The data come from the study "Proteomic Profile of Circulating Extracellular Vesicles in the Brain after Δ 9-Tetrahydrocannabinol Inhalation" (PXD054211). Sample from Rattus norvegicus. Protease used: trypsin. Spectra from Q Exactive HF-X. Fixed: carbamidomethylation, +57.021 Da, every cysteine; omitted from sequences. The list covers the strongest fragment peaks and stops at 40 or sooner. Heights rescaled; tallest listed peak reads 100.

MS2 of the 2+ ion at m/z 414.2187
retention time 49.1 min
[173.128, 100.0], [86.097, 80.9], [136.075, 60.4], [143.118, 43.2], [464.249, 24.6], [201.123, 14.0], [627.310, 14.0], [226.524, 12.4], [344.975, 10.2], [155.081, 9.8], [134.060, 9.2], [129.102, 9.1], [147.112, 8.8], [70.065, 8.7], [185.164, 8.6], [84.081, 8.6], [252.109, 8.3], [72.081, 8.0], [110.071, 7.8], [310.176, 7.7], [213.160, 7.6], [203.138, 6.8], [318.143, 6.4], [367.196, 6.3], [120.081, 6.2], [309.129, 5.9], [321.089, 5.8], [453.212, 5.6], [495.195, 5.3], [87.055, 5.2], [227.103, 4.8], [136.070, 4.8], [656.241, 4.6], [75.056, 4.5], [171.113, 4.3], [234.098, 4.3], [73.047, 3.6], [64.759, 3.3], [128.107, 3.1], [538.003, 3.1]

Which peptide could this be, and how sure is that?
  SLYPGYK (0.95)

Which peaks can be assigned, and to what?
70.065 (P immonium), 84.081 (K-17 immonium), 86.097 (L/I immonium), 129.102 (y1-18), 136.075 (Y immonium), 147.112 (y1), 155.081 (internal PG), 173.128 (a2), 201.123 (b2), 310.176 (y2), 318.143 (internal YPG), 367.196 (y3), 464.249 (y4), 627.310 (y5)